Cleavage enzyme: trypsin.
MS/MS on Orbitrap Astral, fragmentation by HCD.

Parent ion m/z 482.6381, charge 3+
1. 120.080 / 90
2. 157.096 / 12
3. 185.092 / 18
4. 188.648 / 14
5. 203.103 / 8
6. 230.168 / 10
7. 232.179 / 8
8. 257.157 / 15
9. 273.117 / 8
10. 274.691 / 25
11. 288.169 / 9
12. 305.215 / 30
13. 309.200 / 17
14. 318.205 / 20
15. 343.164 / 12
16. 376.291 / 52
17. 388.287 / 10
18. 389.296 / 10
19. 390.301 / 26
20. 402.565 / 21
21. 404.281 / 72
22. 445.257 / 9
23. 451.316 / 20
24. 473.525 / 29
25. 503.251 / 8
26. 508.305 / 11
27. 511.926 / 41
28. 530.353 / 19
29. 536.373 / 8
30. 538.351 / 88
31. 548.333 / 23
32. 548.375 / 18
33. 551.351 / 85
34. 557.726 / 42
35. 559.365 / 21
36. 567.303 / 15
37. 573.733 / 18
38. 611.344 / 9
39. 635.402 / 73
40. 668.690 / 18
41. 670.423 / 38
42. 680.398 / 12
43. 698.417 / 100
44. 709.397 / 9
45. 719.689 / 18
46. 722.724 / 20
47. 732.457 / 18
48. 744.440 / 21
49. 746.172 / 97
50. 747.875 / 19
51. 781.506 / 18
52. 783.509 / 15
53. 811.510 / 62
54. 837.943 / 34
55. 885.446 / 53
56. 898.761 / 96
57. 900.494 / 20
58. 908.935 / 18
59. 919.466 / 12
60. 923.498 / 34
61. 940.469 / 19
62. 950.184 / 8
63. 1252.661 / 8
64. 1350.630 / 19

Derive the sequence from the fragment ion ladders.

Precursor m/z 482.6381, charge 3+, neutral mass 1444.892 Da.

y ions: C-terminus first, starting mass water plus a proton (19.018):
y1 451.316: +432.298 = K(+304.21)
y2 538.351: +87.035 = S
y3 635.402: +97.051 = P
Last y -> MH+ (whole peptide): 810.50 = an unassigned stretch

b series from the N-terminal end, starting value H+ (1.007):
b1 404.281: +403.274 = V with the terminal +304.21
b2 551.351: +147.070 = F
b3 698.417: +147.066 = F
b4 811.510: +113.093 = L/I
Subtracting water and the last b ion from MH+: 616.38 = an unassigned stretch

The sequence assigned to this spectrum is (+304.21)-VFFLPSK(+304.21), and its computed mass is 1444.894 Da. The ladders do not distinguish L from I.

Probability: 0.99
What each peak is:
F immonium	120.080
internal PS-CO	157.096
internal PS	185.092
tag ion	305.215
y3-H2O++	309.200
y3++	318.205
a1	376.291
b1	404.281
y1	451.316
y2	538.351
b2	551.351
y3	635.402
a3	670.423
b3	698.417
a4	783.509
b4	811.510